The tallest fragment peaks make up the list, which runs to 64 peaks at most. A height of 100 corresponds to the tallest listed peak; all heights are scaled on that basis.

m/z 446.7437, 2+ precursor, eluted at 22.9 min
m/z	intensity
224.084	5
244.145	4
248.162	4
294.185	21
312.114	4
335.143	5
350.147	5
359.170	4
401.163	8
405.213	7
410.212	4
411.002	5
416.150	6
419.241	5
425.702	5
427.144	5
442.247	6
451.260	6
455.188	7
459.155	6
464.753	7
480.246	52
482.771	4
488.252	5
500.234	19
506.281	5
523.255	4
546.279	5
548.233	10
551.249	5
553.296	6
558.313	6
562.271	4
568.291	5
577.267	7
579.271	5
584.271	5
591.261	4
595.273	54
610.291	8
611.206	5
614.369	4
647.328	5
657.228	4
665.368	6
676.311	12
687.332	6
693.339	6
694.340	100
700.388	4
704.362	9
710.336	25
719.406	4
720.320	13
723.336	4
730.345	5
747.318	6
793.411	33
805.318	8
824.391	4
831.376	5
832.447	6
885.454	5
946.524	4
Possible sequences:
1) VVVDGEFK [99%]
PTMs: none
Chemical formula: C41H65N9O13
Calculated monoisotopic mass: 891.4702 Da
Bonds covered: 5 of 7
Species: Flavobacterium johnsoniae
Neutral mass: 891.473 Da
Peak assignments: y6 = 694.340; y5 = 595.273; y4 = 480.246; y7 = 793.411; y2 = 294.185; y5-H2O = 577.267; y3-H2O = 405.213

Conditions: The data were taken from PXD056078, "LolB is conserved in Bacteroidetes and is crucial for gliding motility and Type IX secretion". Taxonomy: Flavobacterium johnsoniae. Digestion protease: trypsin. Measured on timsTOF Pro.